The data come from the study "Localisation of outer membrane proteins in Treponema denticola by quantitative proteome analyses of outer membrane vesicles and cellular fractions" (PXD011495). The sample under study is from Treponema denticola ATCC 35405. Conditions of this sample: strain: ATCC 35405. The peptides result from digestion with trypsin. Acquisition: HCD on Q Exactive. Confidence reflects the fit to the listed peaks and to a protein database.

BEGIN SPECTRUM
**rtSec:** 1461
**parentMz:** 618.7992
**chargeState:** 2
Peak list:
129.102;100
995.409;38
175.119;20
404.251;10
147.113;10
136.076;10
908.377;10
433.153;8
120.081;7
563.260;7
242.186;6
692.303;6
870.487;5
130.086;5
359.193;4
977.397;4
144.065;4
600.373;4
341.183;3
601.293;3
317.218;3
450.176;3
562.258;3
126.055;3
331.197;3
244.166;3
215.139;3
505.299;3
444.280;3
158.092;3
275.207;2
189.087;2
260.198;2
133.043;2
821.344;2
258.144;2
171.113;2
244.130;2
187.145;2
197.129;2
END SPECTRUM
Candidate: LKSSEEIC[Carbamidomethyl]DR
Match confidence: very high, 99%
Monoisotopic mass: 1235.5816 Da | Error: +1.8 ppm | Share of listed intensity explained: 36% | Backbone bonds with an ion: 8 of 9 | Organism: Treponema denticola | Observed mass: 1235.584 Da | Residues the ladder does not order: C8-D9
Labelled peaks:
m/z 995.409: y8
m/z 175.119: y1
m/z 908.377: y7
m/z 433.153: y3-NH3
m/z 563.260: y4
m/z 242.186: b2
m/z 692.303: y5
m/z 977.397: y8-H2O
m/z 450.176: y3
m/z 562.258: y9(2+)
m/z 158.092: y1-NH3
m/z 133.043: immonium C(cam)
m/z 821.344: y6